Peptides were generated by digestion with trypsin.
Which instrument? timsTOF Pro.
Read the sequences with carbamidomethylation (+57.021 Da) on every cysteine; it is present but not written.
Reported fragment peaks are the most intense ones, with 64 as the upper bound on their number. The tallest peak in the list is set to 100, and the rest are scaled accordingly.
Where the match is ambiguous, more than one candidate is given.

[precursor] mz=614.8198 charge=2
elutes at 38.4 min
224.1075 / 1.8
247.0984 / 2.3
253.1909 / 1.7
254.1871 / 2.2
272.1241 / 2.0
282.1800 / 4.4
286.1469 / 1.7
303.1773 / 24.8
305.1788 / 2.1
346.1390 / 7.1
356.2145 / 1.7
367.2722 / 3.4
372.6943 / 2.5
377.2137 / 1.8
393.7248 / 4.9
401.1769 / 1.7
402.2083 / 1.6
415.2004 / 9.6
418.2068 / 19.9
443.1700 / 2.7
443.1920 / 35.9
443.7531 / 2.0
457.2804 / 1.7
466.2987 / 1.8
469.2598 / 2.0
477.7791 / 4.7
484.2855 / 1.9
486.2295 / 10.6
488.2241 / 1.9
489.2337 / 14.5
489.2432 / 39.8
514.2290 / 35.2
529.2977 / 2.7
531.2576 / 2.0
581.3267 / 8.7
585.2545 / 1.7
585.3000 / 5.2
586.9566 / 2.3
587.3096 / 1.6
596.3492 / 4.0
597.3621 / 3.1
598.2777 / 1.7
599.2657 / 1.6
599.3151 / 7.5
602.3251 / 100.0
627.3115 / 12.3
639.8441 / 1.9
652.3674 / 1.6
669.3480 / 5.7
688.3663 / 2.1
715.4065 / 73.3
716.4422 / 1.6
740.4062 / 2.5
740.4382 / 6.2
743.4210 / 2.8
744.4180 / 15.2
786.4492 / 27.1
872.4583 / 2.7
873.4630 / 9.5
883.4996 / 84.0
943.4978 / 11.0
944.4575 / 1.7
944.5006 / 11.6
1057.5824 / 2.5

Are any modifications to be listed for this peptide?
Yes, as follows: cyclisation to pyroglutamate on the N-terminus.

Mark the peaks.
602.3251 is y_5, 883.4996 is y_8, 715.4065 is y_6, 489.2432 is y_4, 443.1920 is b_4, 514.2290 is b_5, 786.4492 is y_7, 303.1773 is y_2, 418.2068 is y_3, 627.3115 is b_6, 415.2004 is a_4, 581.3267 is internal PAIIAD, 599.3151 is a_6, 346.1390 is b_3, 585.3000 is y_5-NH3, 393.7248 is y_7++, 477.7791 is y_9++, 282.1800 is internal PAI, 740.4062 is b_7, 469.2598 is y_9-NH3++, 466.2987 is internal PAIIA, 401.1769 is y_3-NH3, 286.1469 is y_2-NH3

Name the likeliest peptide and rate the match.
#1 (pyro)-QYAPAIIADQR 0.99
Likely interfering peptide: AVLAEFGAPVPR (2+), giving 596.3492 is y_6, 688.3663 is b_7, 743.4210 is y_7, 872.4583 is y_8, 943.4978 is y_9